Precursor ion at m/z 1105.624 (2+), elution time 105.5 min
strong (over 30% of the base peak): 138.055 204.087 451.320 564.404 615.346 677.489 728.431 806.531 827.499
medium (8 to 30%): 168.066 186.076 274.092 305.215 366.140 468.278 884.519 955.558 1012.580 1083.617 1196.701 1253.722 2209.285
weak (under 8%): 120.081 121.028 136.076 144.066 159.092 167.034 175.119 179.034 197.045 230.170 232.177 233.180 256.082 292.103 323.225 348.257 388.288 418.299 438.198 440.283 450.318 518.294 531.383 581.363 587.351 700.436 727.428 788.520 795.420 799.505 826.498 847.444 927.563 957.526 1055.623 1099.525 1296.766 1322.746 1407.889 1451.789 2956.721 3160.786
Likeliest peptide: (+304.21)-YFLVGAGAIGC(+47.98)ELLK(+304.21), highly likely
Modified residues: a TMTpro tag on the N-terminus, trioxidation on C11 and a TMTpro tag on K15 | Theoretical neutral mass: 2209.2314 Da | Intensity explained: 63% | Bond coverage: 14 of 14 | Neutral mass: 2209.233 Da
Peak annotations: y1 = 451.320 | b4 = 827.499 | y2 = 564.404 | b3 = 728.431 | y3 = 677.489 | b2 = 615.346 | y4 = 806.531 | b1 = 468.278 | b8 = 1083.617 | b6 = 955.558 | b5 = 884.519 | b10 = 1253.722 | b9 = 1196.701 | b7 = 1012.580 | tag ion = 305.215 | a3 = 700.436 | a1 = 440.283 | a4 = 799.505 | y4-H2O = 788.520 | imm. F = 120.081 | a2 = 587.351 | a8 = 1055.623 | a6 = 927.563 | imm. Y = 136.076 | y5 = 957.526

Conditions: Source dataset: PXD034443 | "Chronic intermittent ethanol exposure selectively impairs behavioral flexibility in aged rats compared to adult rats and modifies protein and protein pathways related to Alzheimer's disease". The biological source of the sample is Rattus norvegicus. Sample details: material: hippocampus; time: aged (70 weeks old at start); tmt mix: ethanol gavage and water gavage rats; fraction: 14. Digestion was done with trypsin. Analysis was carried out on Q Exactive HF.